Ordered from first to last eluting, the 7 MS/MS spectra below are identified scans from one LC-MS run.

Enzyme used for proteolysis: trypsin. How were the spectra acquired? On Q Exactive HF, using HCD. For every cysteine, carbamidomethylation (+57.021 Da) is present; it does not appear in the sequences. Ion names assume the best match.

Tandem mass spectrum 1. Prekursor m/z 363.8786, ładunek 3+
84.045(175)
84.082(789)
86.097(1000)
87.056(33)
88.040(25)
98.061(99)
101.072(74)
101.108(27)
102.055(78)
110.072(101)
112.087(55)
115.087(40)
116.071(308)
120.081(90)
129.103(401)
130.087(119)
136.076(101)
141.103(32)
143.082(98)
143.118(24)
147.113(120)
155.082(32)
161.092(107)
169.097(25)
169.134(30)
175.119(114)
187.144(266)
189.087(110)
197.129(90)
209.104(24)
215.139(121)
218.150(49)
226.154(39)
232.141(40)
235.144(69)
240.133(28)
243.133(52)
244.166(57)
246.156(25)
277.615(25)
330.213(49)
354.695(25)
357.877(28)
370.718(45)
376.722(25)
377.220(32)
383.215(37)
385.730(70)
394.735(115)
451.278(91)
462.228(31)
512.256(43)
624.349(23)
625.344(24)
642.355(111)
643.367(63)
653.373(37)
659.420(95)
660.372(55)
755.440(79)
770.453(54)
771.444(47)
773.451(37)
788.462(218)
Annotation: 84.045 = Imm-E-H2O | 84.082 = Imm-K-NH3 | 86.097 = Imm-L/I | 101.108 = Imm-K | 102.055 = Imm-E | 112.087 = Imm-R-NH3 | 129.103 = y1-H2O | 130.087 = y1-NH3 | 147.113 = y1 | 161.092 = a2 | 189.087 = b2 | 330.213 = y5^2 | 357.877 = parent-H2O^3 | 385.730 = y6-H2O^2 | 394.735 = y6^2 | 451.278 = y7^2 | 659.420 = y5 | 770.453 = y6-H2O | 788.462 = y6
Best hit: STIEERVKK [probable, 95%]

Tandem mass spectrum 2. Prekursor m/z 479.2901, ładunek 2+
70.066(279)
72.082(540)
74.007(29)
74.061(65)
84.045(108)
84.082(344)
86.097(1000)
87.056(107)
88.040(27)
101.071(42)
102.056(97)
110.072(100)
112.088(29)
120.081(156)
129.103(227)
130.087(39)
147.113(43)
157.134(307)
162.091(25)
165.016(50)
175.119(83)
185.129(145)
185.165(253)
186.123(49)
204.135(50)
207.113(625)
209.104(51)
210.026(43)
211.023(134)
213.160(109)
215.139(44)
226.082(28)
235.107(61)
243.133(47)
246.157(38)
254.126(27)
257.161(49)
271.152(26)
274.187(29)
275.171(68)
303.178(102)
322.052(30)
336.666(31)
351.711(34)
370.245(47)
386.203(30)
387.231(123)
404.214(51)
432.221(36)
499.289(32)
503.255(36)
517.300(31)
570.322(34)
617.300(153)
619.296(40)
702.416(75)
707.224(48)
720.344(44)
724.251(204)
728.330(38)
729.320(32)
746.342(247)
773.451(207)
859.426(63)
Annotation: 84.045 = Imm-E-H2O | 84.082 = Imm-K-NH3 | 86.097 = Imm-L/I | 102.056 = Imm-E | 129.103 = y1-H2O | 130.087 = y1-NH3 | 147.113 = y1 | 157.134 = a2 | 185.129 = b2 | 186.123 = y2-H2O | 204.135 = y2 | 257.161 = y3-H2O | 275.171 = y3 | 351.711 = y7^2 | 370.245 = int IAGK | 386.203 = y4-H2O | 387.231 = y8^2 | 404.214 = y4 | 499.289 = y5-H2O | 517.300 = y5 | 702.416 = y7 | 773.451 = y8
Best hit: AIAGKIEAGK [confident, 99%]
Likely also present: VLENAEGAR/2 at m/z 479.75, with 175.119 = y1 | 213.160 = b2 | 246.157 = y2 | 303.178 = y3 | 432.221 = y4 | 503.255 = y5 | 617.300 = y6 | 746.342 = y7 | 859.426 = y8

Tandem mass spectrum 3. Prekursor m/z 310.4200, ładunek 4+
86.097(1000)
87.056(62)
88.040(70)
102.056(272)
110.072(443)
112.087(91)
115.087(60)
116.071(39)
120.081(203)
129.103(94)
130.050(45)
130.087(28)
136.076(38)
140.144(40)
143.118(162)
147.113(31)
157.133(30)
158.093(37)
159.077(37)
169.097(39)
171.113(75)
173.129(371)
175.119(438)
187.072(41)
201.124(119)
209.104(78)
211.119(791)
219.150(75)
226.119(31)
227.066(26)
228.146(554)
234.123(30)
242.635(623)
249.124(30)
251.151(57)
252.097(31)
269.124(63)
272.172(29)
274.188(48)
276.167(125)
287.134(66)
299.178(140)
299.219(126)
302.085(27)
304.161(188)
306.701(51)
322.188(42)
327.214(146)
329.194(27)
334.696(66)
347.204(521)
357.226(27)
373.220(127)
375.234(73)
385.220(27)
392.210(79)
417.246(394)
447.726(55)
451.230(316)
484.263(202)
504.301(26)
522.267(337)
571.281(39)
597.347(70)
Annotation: 86.097 = Imm-L/I | 88.040 = Imm-D | 102.056 = Imm-E | 110.072 = Imm-H | 112.087 = Imm-R-NH3 | 158.093 = y1-NH3 | 159.077 = int DA-CO | 175.119 = y1 | 187.072 = int DA | 209.104 = int HA | 211.119 = b2-NH3 | 228.146 = b2 | 234.123 = y4-NH3^2 | 242.635 = y4^2 | 251.151 = int LH | 276.167 = y2 | 299.178 = y5^2 | 299.219 = a3 | 322.188 = int ALH | 327.214 = b3 | 329.194 = y3-H2O | 334.696 = y6^2 | 347.204 = y3 | 385.220 = int RVE | 392.210 = y7^2 | 447.726 = y8-H2O^2 | 484.263 = y4 | 571.281 = b5 | 597.347 = y5
Best hit: ARVEDALHATR [confident, 99%]

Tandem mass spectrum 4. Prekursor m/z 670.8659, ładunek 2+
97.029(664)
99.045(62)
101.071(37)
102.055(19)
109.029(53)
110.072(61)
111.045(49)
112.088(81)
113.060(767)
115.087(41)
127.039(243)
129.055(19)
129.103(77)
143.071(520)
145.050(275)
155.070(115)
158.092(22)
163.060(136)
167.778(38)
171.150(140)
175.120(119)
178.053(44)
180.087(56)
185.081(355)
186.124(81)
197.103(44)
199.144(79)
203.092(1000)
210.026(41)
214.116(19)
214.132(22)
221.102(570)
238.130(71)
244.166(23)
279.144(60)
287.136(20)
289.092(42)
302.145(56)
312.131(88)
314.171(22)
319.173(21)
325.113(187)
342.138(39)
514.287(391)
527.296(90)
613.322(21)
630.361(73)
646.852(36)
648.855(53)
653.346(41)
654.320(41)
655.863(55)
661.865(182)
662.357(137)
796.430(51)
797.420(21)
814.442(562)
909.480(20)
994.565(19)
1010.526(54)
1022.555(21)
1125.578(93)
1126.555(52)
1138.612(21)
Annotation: 112.088 = Imm-R-NH3 | 158.092 = y1-NH3 | 171.150 = a2 | 175.120 = y1 | 199.144 = b2 | 302.145 = y3-NH3 | 314.171 = b3 | 319.173 = y3 | 514.287 = y10^2 | 527.296 = b5 | 630.361 = y6 | 661.865 = parent-H2O^2 | 662.357 = parent-NH3^2 | 796.430 = y8-H2O | 797.420 = y8-NH3 | 814.442 = y8 | 909.480 = b9 | 994.565 = a10 | 1022.555 = b10 | 1125.578 = y11-NH3
Best hit: VVDGRPSPTLGSR [confident, 99%]

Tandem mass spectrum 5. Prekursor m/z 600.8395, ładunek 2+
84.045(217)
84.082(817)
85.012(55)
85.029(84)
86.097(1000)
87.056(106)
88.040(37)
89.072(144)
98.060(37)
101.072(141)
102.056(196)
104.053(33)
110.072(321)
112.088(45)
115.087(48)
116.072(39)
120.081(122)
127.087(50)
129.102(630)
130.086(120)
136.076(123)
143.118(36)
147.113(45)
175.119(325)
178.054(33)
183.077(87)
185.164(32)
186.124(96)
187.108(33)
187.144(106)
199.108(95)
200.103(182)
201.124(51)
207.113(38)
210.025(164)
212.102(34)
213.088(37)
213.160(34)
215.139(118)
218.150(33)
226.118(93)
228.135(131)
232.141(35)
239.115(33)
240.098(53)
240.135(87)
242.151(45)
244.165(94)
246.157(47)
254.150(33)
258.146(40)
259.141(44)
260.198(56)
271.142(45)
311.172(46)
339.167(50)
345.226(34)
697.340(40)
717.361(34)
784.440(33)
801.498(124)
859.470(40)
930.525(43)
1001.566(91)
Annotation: 84.045 = Imm-E-H2O | 84.082 = Imm-K-NH3 | 86.097 = Imm-L/I | 87.056 = Imm-N | 101.072 = Imm-Q | 102.056 = Imm-E | 112.088 = Imm-R-NH3 | 175.119 = y1 | 183.077 = b2-NH3 | 200.103 = b2 | 232.141 = y2 | 271.142 = b3 | 345.226 = y3 | 801.498 = y7 | 930.525 = y8 | 1001.566 = y9
Best hit: AQAETNKILGR [confident, 98%]

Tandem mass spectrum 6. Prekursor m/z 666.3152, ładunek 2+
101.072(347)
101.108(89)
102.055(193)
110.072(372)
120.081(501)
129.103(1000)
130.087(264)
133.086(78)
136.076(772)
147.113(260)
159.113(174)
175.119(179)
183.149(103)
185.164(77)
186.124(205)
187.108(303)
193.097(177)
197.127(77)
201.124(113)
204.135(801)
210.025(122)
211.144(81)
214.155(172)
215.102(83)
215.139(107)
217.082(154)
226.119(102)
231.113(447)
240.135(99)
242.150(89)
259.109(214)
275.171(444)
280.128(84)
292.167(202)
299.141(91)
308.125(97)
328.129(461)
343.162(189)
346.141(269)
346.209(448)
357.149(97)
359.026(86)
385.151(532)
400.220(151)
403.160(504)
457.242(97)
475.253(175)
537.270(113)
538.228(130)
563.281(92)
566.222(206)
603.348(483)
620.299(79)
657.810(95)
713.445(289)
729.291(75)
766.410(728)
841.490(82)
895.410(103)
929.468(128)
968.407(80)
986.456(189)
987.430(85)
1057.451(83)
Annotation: 101.072 = Imm-Q | 101.108 = Imm-K | 102.055 = Imm-E | 120.081 = Imm-F | 129.103 = y1-H2O | 130.087 = y1-NH3 | 136.076 = Imm-Y | 147.113 = y1 | 186.124 = y2-H2O | 187.108 = y2-NH3 | 204.135 = y2 | 231.113 = a2 | 259.109 = b2 | 275.171 = y3 | 292.167 = int YK | 308.125 = int SGY | 328.129 = b3-H2O | 346.141 = b3 | 346.209 = y4 | 385.151 = b4-H2O | 400.220 = int KEAA | 403.160 = b4 | 457.242 = y5-H2O | 475.253 = y5 | 537.270 = y10^2 | 538.228 = a5 | 566.222 = b5 | 603.348 = y6 | 657.810 = parent-NH3^2 | 729.291 = b6 | 766.410 = y7 | 929.468 = y8 | 968.407 = b8-H2O | 1057.451 = b9
Best hit: [Gln->pyro-Glu]-QFSGYYKEAAGK [confident, 99%]

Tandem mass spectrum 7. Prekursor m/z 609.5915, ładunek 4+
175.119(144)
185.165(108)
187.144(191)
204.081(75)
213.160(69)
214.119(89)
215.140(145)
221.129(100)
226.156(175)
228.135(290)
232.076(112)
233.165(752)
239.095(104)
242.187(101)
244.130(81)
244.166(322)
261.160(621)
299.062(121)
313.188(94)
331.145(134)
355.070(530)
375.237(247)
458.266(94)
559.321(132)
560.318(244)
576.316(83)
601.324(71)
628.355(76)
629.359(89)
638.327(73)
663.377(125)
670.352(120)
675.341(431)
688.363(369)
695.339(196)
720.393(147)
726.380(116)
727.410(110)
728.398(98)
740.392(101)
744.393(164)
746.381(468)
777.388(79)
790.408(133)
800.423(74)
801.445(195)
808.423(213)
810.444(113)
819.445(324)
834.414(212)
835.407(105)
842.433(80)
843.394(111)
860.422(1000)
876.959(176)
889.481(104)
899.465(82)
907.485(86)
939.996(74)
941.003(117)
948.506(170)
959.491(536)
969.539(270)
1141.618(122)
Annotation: 214.119 = y4-H2O^2 | 226.156 = y2-H2O | 228.135 = b3 | 244.166 = y2 | 629.359 = y6 | 663.377 = y13^2 | 720.393 = y14^2 | 726.380 = y7-H2O | 744.393 = y7 | 810.444 = y16-H2O^2 | 819.445 = y16^2 | 876.959 = y17^2 | 941.003 = y18^2 | 969.539 = y9 | 1141.618 = y11
Best hit: AGVITLKDPTNALATPKDIASNPK [probable, 90%]